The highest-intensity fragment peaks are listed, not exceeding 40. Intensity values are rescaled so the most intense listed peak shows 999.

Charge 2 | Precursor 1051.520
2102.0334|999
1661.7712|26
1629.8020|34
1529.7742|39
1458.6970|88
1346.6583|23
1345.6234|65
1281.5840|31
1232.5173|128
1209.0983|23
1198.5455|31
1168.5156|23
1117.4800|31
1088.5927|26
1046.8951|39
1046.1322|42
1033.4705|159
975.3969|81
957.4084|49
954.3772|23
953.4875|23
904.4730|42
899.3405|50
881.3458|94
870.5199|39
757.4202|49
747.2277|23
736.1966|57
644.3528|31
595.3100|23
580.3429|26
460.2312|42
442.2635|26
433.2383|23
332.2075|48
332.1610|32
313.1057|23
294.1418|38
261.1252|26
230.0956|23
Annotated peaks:
595.3100 → y5
1117.4800 → y9
1232.5173 → y10
1345.6234 → y11
1458.6970 → y12
261.1252 → b2
332.1610 → b3
460.2312 → b4
644.3528 → b6
757.4202 → b7
870.5199 → b8
580.3429 → b6-CH4SO
2102.0334 → p
Proposed sequence: M[+15.9949]LAQIALLDTNC[+57.0215]FSTIM[+15.9949]K
How sure: very likely, 90%
Modified residues: oxidation on M1, carbamidomethylation on C12 and oxidation on M17
Chemical formula: C90H152N22O29S3
Monoisotopic mass: 2101.0258 Da
Explained intensity: 58%
Cleavages seen: 8 of 17
Measured neutral mass: 2101.025 Da

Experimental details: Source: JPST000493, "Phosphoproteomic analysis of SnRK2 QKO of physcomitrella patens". The study looks for phosphoproteins that act downstream of SnRK2 protein kinases in abscisic acid (ABA) signalling in the moss Physcomitrella patens. Phosphoproteomes of a SnRK2 quadruple knockout mutant were measured by label-free LC-MS/MS, presumably alongside wild type. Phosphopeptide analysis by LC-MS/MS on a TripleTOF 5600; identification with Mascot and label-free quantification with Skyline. The proteins had been digested by trypsin. Which instrument? TripleTOF 5600.